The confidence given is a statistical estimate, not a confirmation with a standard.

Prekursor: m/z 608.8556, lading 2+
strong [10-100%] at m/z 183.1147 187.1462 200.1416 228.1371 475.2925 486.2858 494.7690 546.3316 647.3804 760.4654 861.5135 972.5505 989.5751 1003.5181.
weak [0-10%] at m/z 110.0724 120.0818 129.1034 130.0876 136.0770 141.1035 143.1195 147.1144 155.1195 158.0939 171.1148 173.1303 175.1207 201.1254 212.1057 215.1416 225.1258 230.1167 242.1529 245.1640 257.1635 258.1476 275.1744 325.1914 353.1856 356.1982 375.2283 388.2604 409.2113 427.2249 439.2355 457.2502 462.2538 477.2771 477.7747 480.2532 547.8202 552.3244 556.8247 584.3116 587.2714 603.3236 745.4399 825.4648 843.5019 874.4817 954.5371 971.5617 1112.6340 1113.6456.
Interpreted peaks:
147.1144,y1
275.1744,y2
388.2604,y3
475.2925,y4
546.3316,y5
647.3804,y6
760.4654,y7
861.5135,y8
989.5751,y9
228.1371,b2
356.1982,b3
457.2502,b4
129.1034,y1-H2O
130.0876,y1-NH3
257.1635,y2-H2O
258.1476,y2-NH3
843.5019,y8-H2O
971.5617,y9-H2O
972.5505,y9-NH3
486.2858,y9-H2O^2
439.2355,b4-H2O
552.3244,b5-H2O
200.1416,a2
173.1303,internal SL-CO
183.1147,internal SL-H2O
187.1462,internal TL-CO
201.1254,internal SL
212.1057,internal QT-H2O
215.1416,internal TL
230.1167,internal QT
242.1529,internal IQ
Best candidate: NIQTLTASLQK
Match confidence: 0.99
Modified residues: none | Calculated monoisotopic mass: 1215.6823 Da | Mass error: +11.8 ppm | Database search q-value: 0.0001 | Neutral mass: 1215.697 Da

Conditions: Digestion protease: trypsin. Instrument = Orbitrap Fusion; fragmentation = HCD.